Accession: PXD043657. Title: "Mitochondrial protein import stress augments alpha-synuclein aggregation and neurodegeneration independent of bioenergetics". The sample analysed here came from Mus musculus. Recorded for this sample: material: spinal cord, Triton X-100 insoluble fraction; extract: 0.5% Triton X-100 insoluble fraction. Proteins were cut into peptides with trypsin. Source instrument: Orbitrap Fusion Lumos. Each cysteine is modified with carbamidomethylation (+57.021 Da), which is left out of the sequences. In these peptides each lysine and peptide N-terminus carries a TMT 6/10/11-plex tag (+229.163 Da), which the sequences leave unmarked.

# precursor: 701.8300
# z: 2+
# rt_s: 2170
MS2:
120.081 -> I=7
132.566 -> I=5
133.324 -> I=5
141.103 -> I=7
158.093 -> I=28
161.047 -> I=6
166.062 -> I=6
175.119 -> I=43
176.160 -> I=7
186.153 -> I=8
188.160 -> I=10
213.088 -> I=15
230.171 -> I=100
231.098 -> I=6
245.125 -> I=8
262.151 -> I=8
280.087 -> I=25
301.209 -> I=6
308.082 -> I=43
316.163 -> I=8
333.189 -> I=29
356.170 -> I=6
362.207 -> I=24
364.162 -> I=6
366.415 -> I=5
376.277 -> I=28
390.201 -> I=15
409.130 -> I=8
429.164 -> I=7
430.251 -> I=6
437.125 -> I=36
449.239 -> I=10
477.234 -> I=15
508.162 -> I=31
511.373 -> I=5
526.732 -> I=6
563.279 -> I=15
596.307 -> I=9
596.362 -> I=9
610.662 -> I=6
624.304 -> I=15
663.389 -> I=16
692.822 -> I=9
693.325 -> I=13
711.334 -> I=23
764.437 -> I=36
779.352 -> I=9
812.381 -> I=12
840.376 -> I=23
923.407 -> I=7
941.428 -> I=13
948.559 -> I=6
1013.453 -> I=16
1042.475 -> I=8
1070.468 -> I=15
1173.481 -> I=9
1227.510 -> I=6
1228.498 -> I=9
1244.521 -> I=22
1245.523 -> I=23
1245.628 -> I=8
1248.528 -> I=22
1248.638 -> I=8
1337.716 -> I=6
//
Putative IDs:
#1 CSFSETEASR 0.99
Precursor error: +4.1 ppm; Intensity explained: 50%; Bonds covered: 9 of 9; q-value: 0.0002; Precursor neutral mass: 1401.645 Da; Stretches of unproven order: none
Peak annotations: F immonium (120.08) | y1-NH3 (158.09) | y1 (175.12) | cleaved tag (230.17) | y2-NH3 (245.13) | y2 (262.15) | y3-NH3 (316.16) | y3 (333.19) | a1 (362.21) | b1 (390.20) | a2 (449.24) | b2 (477.23) | y5 (563.28) | a3 (596.31) | b3 (624.30) | prec-H2O++ (692.82) | prec-H2O++ isotope (693.33) | b4 (711.33) | y7 (779.35) | a5 (812.38) | b5 (840.38) | b6-H2O (923.41) | b6 (941.43) | y9 (1013.45) | a7 (1042.48) | b7 (1070.47)